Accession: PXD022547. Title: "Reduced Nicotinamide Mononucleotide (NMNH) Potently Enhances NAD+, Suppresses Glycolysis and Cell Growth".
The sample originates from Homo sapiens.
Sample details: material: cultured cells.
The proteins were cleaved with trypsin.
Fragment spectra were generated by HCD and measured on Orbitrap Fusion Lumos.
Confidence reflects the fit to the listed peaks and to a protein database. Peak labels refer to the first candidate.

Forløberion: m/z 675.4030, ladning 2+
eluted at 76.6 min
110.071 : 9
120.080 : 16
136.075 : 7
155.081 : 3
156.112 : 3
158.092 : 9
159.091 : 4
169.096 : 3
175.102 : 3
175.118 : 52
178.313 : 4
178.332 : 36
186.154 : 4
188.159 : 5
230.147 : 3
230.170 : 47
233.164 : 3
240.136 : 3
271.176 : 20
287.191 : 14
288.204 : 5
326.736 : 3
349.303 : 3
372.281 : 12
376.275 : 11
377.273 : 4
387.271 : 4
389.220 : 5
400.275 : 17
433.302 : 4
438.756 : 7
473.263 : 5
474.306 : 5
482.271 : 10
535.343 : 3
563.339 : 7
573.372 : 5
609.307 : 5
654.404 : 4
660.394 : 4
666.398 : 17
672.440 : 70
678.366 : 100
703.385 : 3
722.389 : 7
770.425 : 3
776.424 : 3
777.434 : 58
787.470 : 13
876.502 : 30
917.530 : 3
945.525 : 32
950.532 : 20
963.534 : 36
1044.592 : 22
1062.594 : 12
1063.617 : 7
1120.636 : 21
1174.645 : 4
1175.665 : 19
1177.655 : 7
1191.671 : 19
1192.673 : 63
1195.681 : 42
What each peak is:
175.118 y(1)
288.204 y(2)
387.271 y(3)
474.306 y(4)
573.372 y(5)
672.440 y(6)
787.470 y(7)
950.532 y(8)
1063.617 y(9)
287.191 b(1)
400.275 b(2)
563.339 b(3)
678.366 b(4)
777.434 b(5)
876.502 b(6)
963.534 b(7)
1062.594 b(8)
158.092 y(1)-NH3
271.176 y(2)-NH3
945.525 b(7)-H2O
1044.592 b(8)-H2O
372.281 a(2)
535.343 a(3)
666.398 p-H2O(2+)
136.075 immonium Y
230.170 tag ion
Shortlist:
1. [TMT6plex]-GLYDVVSVLR, high
Modifications: a TMT 6/10/11-plex tag on the N-terminus | Chemical formula: C59[13C]4H105N14[15N]O17 | Theoretical neutral mass: 1348.7917 Da | Share of listed intensity explained: 63% | Source protein: ICOS ligand (ICOSLG, O75144) | Protein's organism: Homo sapiens